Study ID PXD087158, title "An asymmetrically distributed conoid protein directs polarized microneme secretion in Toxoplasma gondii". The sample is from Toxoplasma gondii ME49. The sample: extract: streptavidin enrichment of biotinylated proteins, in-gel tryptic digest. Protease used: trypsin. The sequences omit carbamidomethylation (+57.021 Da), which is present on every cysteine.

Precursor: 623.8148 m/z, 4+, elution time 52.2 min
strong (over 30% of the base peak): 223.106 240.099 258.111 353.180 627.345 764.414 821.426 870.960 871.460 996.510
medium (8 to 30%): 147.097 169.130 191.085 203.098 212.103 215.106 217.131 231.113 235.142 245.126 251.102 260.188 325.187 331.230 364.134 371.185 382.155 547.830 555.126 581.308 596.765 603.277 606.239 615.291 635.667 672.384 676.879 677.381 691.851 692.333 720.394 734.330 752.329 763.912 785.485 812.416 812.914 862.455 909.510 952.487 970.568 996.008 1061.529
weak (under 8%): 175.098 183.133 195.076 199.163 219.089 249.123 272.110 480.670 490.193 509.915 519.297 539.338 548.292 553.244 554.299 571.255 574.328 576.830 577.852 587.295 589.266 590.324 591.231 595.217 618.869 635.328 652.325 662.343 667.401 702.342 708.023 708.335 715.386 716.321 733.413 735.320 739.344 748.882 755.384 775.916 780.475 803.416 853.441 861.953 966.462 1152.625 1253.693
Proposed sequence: EQIMSYVDSSVTDKELQAHAIK
Probability: 99%
Lower-ranked matches: none found
Modifications: none; Explained intensity: 59%; From protein: Uncharacterized protein (TGME49_214220, S8GDR1); Location: 156-177; Protein's organism: Toxoplasma gondii; Residues the ladder does not order: E1-Q2, D13-K14, A18-H19, A20-K22
Peak assignments: 331.230: y3, 539.338: y5, 667.401: y6, 780.475: y7, 909.510: y8, 1152.625: y10, 576.830: y10^2, 1253.693: y11, 627.345: y11^2, 676.879: y12^2, 720.394: y13^2, 763.912: y14^2, 821.426: y15^2, 870.960: y16^2, 952.487: y17^2, 635.328: y17^3, 996.008: y18^2, 1061.529: y19^2, 708.023: y19^3, 258.111: b2, 589.266: b5, 752.329: b6, 812.416: y15-18^2, 812.914: y15-17^2, 861.953: y16-18^2, 862.455: y16-17^2, 240.099: b2-18, 353.180: b3-18, 571.255: b5-18, 734.330: b6-18, 223.106: internal SY-28, 251.102: internal SY, 635.667: y17^3+i, 677.381: y12^2+i, 764.414: y14^2+i, 871.460: y16^2+i, 996.510: y18^2+i